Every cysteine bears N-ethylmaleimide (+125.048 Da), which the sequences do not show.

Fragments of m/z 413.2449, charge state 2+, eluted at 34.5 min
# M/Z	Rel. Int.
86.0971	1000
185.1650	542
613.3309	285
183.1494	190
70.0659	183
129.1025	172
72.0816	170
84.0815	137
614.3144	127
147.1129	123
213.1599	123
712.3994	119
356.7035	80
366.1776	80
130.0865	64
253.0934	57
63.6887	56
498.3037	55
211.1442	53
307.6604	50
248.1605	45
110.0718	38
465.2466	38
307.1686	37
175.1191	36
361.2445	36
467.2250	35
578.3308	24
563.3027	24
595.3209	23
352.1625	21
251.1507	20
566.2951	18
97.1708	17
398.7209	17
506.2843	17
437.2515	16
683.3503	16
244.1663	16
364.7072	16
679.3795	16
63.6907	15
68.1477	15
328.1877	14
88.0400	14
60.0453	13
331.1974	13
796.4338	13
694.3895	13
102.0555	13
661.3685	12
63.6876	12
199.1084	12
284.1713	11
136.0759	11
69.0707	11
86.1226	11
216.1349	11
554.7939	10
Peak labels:
imm. V	72.0816
imm. K-NH3	84.0815
imm. L/I	86.0971
imm. D	88.0400
imm. H	110.0718
y1-H2O	129.1025
y1-NH3	130.0865
y1	147.1129
a2	185.1650
b2	213.1599
y2	248.1605
internal HL	251.1507
internal DH	253.0934
y5^2+	307.1686
b3	328.1877
internal VDH	352.1625
y6^2+	356.7035
y3	361.2445
internal DHL	366.1776
a4	437.2515
b4	465.2466
internal DHLT	467.2250
y4	498.3037
b5	578.3308
y5-H2O	595.3209
y5	613.3309
b6-H2O	661.3685
b6	679.3795
y6-H2O	694.3895
y6	712.3994
Top candidate: LVDHLTK, probability 99%
Mods: none
Formula: C37H64N10O11
Calculated mass: 824.4756 Da
Precursor mass error: -0.4 ppm
Intensity explained: 77%
Cleavages seen: 6 of 6
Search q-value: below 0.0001
Species: Drosophila melanogaster
Precursor neutral mass: 824.475 Da

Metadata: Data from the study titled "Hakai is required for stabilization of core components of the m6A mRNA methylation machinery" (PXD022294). The specimen is from Drosophila melanogaster. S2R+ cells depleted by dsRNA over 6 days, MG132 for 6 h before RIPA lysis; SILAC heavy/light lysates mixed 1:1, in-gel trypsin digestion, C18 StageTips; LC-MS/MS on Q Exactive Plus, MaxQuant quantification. Sample conditions: strain: S2R+; material: cells; genotype: control knockdown (lacZ dsRNA). The protease used was trypsin. Which instrument and fragmentation? Q Exactive Plus and HCD.